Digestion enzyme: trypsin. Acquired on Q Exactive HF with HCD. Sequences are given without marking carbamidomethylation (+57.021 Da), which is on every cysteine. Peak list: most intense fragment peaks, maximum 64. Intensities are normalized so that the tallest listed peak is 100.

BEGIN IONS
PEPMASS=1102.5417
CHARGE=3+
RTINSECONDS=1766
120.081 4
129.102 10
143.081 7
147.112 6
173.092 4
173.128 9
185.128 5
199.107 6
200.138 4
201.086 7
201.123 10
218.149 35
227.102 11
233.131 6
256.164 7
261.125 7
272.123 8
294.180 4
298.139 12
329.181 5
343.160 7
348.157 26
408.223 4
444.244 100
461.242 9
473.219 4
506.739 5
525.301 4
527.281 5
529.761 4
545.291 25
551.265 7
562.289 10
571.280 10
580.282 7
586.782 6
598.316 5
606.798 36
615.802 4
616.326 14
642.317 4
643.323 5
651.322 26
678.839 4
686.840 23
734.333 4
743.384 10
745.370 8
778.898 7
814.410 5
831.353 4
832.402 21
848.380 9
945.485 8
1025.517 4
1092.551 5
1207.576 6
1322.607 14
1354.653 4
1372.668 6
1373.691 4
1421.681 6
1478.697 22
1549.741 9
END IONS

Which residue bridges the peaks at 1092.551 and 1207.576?
For a gap of 115.025, the match is aspartate (D), with residue mass 115.027.

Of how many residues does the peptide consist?
Residues: 33.

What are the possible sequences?
TVM[Oxidation]ITGDNPLTAAAIAAEAGVDDFLSEATPEAK
Conf.: 99%

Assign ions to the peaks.
120.081 (imm(F)) | 129.102 (y1-H2O) | 143.081 (internal AA) | 147.112 (y1) | 173.092 (internal TA) | 173.128 (a2) | 185.128 (internal AI) | 199.107 (internal TP) | 200.138 (y2-H2O) | 201.086 (internal AE) | 201.123 (b2) | 218.149 (y2) | 227.102 (internal PE) | 233.131 (internal M[Oxidation]I-CO) | 256.164 (internal AAI) | 261.125 (internal M[Oxidation]I) | 272.123 (internal AAE) | 298.139 (internal PEA) | 329.181 (y3-H2O) | 343.160 (internal AAEA) | 348.157 (b3) | 444.244 (y4) | 461.242 (b4) | 525.301 (internal PLTAAA) | 527.281 (y5-H2O) | 545.291 (y5) | 562.289 (b5) | 598.316 (y6-H2O) | 616.326 (y6) | 734.333 (b7) | 745.370 (y7) | 831.353 (b8-NH3) | 832.402 (y8) | 848.380 (b8) | 945.485 (y9) | 1092.551 (y10) | 1207.576 (y11) | 1322.607 (y12) | 1354.653 (b14-H2O) | 1372.668 (b14) | 1421.681 (y13) | 1478.697 (y14) | 1549.741 (y15)

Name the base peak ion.
The peak at m/z 444.244 is assigned to y4, which represents the last 4 residues (PEAK), charge 1+.